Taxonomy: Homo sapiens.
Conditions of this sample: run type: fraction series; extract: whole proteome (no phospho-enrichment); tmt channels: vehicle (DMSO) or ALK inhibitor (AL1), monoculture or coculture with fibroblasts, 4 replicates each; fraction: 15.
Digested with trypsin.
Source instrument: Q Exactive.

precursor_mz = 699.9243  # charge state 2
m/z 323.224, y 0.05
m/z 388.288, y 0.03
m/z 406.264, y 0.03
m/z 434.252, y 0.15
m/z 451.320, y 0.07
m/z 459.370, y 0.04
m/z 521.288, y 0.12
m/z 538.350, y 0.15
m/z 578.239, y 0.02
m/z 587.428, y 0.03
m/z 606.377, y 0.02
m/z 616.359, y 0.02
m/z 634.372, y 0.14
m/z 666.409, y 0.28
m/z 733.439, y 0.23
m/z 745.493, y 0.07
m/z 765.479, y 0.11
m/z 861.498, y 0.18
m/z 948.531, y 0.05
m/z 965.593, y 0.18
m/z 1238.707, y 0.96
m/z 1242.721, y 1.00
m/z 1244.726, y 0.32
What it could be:
- [TMTpro]-ESLVQSK[TMTpro], probability 99%
Mods: a TMTpro tag on the N-terminus and a TMTpro tag on K7; Precursor error: -2.5 ppm; Explained intensity: 41%; Cleavages seen: 6 of 6; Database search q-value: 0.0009; Protein: Protein FAM210B, mitochondrial (FAM210B, Q96KR6); Protein positions: 136-142; Taxon: Homo sapiens; Measured neutral mass: 1397.834 Da
What each peak is: [(666.409, "y3"), (733.439, "b4"), (861.498, "b5"), (965.593, "y6"), (434.252, "b1"), (538.350, "y2"), (634.372, "b3"), (521.288, "b2"), (765.479, "y4"), (451.320, "y1"), (948.531, "b6"), (406.264, "a1"), (616.359, "b3-H2O"), (606.377, "a3")]